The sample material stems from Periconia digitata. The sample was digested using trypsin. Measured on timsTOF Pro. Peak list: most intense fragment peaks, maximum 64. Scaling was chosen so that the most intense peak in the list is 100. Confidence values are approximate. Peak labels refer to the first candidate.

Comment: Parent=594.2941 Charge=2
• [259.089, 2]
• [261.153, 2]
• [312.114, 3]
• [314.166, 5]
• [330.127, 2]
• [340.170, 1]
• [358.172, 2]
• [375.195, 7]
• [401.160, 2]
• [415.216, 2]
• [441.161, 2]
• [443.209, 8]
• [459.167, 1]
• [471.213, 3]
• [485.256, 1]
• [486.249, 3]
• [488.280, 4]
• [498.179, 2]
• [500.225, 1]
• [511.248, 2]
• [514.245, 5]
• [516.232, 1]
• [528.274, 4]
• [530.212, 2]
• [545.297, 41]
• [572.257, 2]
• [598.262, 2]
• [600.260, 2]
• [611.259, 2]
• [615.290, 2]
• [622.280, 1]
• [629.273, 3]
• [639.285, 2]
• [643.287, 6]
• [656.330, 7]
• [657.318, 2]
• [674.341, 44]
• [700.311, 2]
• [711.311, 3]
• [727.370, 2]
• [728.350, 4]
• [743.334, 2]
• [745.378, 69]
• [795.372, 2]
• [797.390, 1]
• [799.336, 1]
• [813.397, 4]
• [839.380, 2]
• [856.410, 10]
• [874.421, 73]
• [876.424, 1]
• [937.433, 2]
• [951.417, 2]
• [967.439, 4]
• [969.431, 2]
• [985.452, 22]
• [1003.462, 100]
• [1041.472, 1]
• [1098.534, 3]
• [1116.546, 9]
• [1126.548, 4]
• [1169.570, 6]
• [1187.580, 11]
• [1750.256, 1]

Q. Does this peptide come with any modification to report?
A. No.

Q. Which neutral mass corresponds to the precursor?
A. Result 1186.574 Da; calc: (m/z − 1.00728) × 2.

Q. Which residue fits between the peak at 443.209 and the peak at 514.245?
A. For a gap of 71.036, the match is alanine (A), with residue mass 71.037.

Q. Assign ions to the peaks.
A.
y9: 1003.462
y8: 874.421
y7: 745.378
y6: 674.341
y5: 545.297
y9-H2O: 985.452
prec: 1187.580
y8-H2O: 856.410
y10: 1116.546
b4: 443.209
y3: 375.195
y6-H2O: 656.330
b6: 643.287
b3: 314.166
b5: 514.245
y5-NH3: 528.274
y4: 488.280
b8: 813.397
y7-NH3: 728.350
y10-H2O: 1098.534
a5: 486.249
internal EEA-H2O: 312.114
b7: 700.311
internal EEA: 330.127
a6: 615.290
y3-NH3: 358.172
a4: 415.216
b8-H2O: 795.372
y7-H2O: 727.370
y2: 261.153
y6-NH3: 657.318
internal EE: 259.089
b10: 1041.472
internal EEAE: 459.167

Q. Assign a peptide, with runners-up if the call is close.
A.
* ALEEAEGLNNK, 99%

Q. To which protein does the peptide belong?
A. Uncharacterized protein (PDIGIT_LOCUS7175, A0A9W4UFV2), residues 967 to 977.

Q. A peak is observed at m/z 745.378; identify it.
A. That peak, m/z 745.378, is y7: the last 7 residues (AEGLNNK), charge 1+.